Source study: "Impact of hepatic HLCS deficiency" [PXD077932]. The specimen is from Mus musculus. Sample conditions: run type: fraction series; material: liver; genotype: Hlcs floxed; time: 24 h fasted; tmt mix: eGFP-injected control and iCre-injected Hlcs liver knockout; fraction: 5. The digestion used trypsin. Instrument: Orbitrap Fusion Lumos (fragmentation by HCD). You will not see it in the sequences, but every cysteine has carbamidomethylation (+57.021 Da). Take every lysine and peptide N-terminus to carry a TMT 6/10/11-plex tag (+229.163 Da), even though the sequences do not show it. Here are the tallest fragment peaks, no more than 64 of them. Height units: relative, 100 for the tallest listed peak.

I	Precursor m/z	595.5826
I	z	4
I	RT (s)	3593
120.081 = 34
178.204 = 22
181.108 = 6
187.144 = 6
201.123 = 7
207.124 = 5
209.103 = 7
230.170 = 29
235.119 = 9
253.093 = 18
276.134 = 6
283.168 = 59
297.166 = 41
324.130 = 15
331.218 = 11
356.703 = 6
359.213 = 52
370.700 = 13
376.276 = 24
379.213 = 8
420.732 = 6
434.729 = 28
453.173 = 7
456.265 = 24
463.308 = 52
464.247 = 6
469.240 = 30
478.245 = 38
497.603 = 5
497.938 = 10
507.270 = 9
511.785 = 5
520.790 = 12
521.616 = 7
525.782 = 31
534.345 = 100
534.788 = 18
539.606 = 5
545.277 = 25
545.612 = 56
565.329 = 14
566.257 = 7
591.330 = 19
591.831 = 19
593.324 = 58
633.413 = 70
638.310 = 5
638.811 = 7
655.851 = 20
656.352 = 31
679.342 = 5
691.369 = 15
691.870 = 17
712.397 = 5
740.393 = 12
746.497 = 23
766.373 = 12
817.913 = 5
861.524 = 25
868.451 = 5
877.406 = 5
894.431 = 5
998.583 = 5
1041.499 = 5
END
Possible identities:
1. EPHFQSLLEAHDIVASK (very strong)
Modified residues: only the fixed ones
Chemical formula: C102[13C]8H173N25[15N]2O31
Calculated monoisotopic mass: 2378.3000 Da
Mass error: +0.5 ppm
Share of listed intensity explained: 78%
Bonds covered: 16 of 16
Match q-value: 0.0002
From protein: Protein PALS2 (Pals2, Q9JLB0)
Location: 86-102
Observed mass: 2378.301 Da
Residues the ladder does not order: none
Peak annotations: 120.08 (imm F), 181.11 (int(AH-CO)), 201.12 (int(SL)), 207.12 (int(PH-CO)), 209.10 (int(AH)), 230.17 (intact tag), 235.12 (int(PH)), 253.09 (int(HD)), 276.13 (int(FQ)), 297.17 (b3++), 324.13 (int(AHD)), 331.22 (a1), 359.21 (b1), 370.70 (b4++), 376.28 (y1), 434.73 (b5++), 453.17 (int(EAHD)), 456.27 (b2), 463.31 (y2), 469.24 (b6-H2O++), 478.25 (b6++), 525.78 (b7-H2O++), 534.35 (y3), 534.79 (b7++), 545.28 (b12+++), 565.33 (a3), 591.33 (b8++), 591.83 (b8++ 13C), 593.32 (b3), 633.41 (y4), 655.85 (b9++), 656.35 (b9++ 13C), 691.37 (b10++), 691.87 (b10++ 13C), 712.40 (a4), 740.39 (b4), 746.50 (y5), 861.52 (y6), 868.45 (b5), 998.58 (y7)